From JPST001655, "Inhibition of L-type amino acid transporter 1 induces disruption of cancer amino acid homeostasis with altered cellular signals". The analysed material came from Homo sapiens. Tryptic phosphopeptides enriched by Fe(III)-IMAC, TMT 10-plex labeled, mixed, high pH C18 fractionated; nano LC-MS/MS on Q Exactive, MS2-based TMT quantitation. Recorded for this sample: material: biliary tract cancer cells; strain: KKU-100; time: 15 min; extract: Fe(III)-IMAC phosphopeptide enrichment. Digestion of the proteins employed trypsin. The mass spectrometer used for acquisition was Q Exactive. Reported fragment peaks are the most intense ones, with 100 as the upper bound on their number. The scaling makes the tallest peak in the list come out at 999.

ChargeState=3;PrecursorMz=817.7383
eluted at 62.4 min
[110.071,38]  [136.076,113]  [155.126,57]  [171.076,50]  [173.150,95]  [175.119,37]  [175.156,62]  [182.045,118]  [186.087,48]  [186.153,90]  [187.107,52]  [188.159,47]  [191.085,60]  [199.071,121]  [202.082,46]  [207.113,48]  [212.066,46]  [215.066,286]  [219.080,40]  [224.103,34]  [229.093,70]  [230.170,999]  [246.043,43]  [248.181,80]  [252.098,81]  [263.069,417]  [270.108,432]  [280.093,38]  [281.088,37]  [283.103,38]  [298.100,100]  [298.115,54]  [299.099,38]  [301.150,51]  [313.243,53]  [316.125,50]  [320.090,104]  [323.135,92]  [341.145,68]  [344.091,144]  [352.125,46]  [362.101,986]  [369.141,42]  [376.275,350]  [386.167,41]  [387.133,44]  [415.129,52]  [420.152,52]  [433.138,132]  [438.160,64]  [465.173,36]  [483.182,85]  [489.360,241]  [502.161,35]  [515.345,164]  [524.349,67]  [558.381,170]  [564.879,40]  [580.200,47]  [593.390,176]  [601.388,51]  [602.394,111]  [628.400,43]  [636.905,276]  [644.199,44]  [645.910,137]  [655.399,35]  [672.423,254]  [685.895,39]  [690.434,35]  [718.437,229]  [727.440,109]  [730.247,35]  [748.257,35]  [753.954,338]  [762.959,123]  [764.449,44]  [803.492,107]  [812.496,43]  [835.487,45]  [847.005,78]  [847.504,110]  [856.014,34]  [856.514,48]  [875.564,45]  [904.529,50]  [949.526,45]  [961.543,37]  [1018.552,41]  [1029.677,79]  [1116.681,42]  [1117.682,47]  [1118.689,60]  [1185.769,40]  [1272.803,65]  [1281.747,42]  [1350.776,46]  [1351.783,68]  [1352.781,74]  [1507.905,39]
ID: (ac)-GDM(ox)ANNSVAYSGVK(tmt)NS(ph)LK(tmt)
Conf.: near certain
Molecular formula: C95[13C]8H170N25[15N]2O37PS; Precursor error: +0.5 ppm; Share of listed intensity explained: 64%
Fragment assignments: 136.076 -> Imm-Y | 186.087 -> internal-AN | 187.107 -> internal-SV | 191.085 -> internal-M(ox)A-CO | 202.082 -> internal-NS | 215.066 -> b2 | 219.080 -> internal-M(ox)A | 229.093 -> internal-NN | 230.170 -> intact tag | 263.069 -> internal-DM(ox) | 281.088 -> internal-S(ph)L | 298.115 -> internal-NNS-H2O | 301.150 -> internal-NSV | 316.125 -> internal-NNS | 344.091 -> b3-H2O | 362.101 -> b3 | 369.141 -> b4-CH4SO | 376.275 -> y1 | 415.129 -> b4-H2O | 433.138 -> b4 | 483.182 -> b5-CH4SO | 489.360 -> y2 | 515.345 -> y5-H3PO4²⁺ | 558.381 -> y3-H3PO4 | 564.879 -> y6-H3PO4²⁺ | 593.390 -> y7-H3PO4²⁺ | 601.388 -> internal-SGVK(tmt) | 628.400 -> internal-GVK(tmt)N | 636.905 -> y8-H3PO4²⁺ | 644.199 -> b6-NH3 | 672.423 -> y4-H3PO4 | 685.895 -> y8²⁺ | 718.437 -> y9-H3PO4²⁺ | 730.247 -> b7-H2O | 748.257 -> b7 | 753.954 -> y10-H3PO4²⁺ | 803.492 -> y11-H3PO4²⁺ | 847.005 -> y12-H3PO4²⁺ | 847.504 -> y12-H3PO4²⁺ isotope | 1029.677 -> y5-H3PO4 | 1185.769 -> y7-H3PO4 | 1272.803 -> y8-H3PO4 | 1352.781 -> y8-H2O